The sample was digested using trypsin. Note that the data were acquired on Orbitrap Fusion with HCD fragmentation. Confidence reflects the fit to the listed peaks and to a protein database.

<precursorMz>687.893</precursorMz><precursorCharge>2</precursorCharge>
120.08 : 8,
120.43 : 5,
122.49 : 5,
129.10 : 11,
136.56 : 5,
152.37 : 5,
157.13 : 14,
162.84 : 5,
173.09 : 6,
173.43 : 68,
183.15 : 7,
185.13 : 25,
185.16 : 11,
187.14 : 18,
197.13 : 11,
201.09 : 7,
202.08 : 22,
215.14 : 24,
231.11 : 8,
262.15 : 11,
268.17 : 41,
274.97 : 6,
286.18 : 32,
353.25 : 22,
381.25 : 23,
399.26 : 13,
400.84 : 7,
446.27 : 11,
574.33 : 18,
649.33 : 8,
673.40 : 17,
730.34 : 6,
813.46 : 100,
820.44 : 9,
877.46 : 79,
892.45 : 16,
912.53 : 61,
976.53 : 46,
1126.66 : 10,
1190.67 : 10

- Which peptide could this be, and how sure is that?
  LATLVGM[Oxidation]VQALSR
ID confidence: near certain, 99%

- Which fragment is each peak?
  262.15 (y2+), 446.27 (y4+), 574.33 (y5+), 673.40 (y6+), 820.44 (y7+), 877.46 (y8+), 976.53 (y9+), 1190.67 (y11+), 185.13 (b2+), 286.18 (b3+), 399.26 (b4+), 813.46 (y8-CH4SO+), 912.53 (y9-CH4SO+), 1126.66 (y11-CH4SO+), 268.17 (b3-H2O+), 381.25 (b4-H2O+), 157.13 (a2+), 173.09 (AT internal), 187.14 (TL-CO internal), 197.13 (TL-H2O internal), 215.14 (TL internal)

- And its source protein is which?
  Myosin heavy chain, fast skeletal muscle isoform X3 (LOC106593100, A0ABM3E511, Salmo salar), residues 785 to 797 (shared; other genes: 15).